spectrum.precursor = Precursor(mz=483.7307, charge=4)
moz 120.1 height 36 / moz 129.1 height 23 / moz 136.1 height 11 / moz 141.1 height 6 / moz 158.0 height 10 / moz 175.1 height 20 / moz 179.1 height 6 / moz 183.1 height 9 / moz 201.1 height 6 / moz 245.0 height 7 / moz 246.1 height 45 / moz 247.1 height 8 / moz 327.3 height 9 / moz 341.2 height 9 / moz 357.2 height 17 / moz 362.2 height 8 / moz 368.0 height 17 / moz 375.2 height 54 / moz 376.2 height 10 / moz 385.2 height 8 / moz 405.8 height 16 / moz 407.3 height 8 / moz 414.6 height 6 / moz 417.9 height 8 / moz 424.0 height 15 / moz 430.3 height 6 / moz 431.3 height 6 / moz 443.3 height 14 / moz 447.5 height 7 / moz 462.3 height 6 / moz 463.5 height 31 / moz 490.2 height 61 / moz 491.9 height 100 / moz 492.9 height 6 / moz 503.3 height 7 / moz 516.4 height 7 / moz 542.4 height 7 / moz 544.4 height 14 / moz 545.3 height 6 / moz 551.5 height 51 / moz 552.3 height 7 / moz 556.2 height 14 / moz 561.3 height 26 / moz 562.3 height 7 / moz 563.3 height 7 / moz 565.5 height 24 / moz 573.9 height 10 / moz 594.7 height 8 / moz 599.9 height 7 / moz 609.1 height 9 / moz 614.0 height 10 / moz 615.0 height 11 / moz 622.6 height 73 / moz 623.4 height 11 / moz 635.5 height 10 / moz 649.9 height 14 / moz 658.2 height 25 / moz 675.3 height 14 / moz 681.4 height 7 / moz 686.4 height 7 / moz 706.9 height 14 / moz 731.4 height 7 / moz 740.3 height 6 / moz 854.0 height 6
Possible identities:
#1 GAPPLVHHEDGFNADEAR	99%
Modifications: none | Calculated monoisotopic mass: 1930.8922 Da | Bonds covered: 9 of 17 | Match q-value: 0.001 | Observed mass: 1930.894 Da | Residues the ladder does not order: G1-A2, P4-G11
What each peak is:
120.1  F immonium
129.1  b2
158.0  y1-NH3
175.1  y1
246.1  y2
357.2  y3-H2O
375.2  y3
376.2  y3 13C
490.2  y4
556.2  b11²⁺
561.3  y5
675.3  y6
686.4  b13²⁺
854.0  y15²⁺

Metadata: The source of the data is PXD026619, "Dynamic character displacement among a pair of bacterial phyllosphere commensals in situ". The study covers Rhizobium sp. Leaf68 and Sphingomonas sp. Leaf257. enzyme=trypsin. Tandem mass spectra were obtained on Orbitrap Fusion by means of HCD fragmentation. Expect fragment mass errors of up to 0.5 m/z.